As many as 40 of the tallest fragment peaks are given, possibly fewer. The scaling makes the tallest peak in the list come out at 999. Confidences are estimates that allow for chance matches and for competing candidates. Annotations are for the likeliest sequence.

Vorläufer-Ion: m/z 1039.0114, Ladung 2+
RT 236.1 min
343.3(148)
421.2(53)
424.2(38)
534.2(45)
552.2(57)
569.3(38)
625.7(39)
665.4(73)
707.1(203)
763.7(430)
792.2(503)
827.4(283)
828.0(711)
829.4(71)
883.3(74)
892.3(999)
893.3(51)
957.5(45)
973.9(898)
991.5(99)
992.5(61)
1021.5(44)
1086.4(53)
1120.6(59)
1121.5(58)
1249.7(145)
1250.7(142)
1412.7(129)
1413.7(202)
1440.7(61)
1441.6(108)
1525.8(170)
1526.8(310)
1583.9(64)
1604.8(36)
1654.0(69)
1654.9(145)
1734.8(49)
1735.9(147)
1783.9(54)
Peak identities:
| m/z | ion |
|---|---|
| 343.3 | b1 |
| 424.2 | y3 |
| 534.2 | y5-H2O |
| 552.2 | y5 |
| 569.3 | b3 |
| 665.4 | y6 |
| 957.5 | y8 |
| 991.5 | b7 |
| 992.5 | b7 13C |
| 1086.4 | y9 |
| 1120.6 | b8 |
| 1249.7 | y10 or b9 |
| 1412.7 | b10 |
| 1525.8 | b11 |
| 1654.0 | b13 |
| 1734.8 | y15 |
Ranking:
1. (+229.16)-LPEGTTYEEYLGAEYL [near certain]
Modified residues: a TMT 6/10/11-plex tag on the N-terminus | Molecular formula: C93[13C]4H142N17[15N]O32 | Calculated mass: 2076.0142 Da | Share of listed intensity explained: 18% | Specificity: one end was not made by the enzyme

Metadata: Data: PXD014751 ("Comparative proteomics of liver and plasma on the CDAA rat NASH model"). Species: Rattus norvegicus. Sample conditions: strain: Han Wistar (RjHan:WI); time: 12 weeks on diet; diet: CDAA and CSAA animals mixed in one TMT plex. Digestion: trypsin. Fragment spectra were generated by CID and measured on Orbitrap Fusion Lumos. Expect fragment mass errors of up to 0.5 m/z.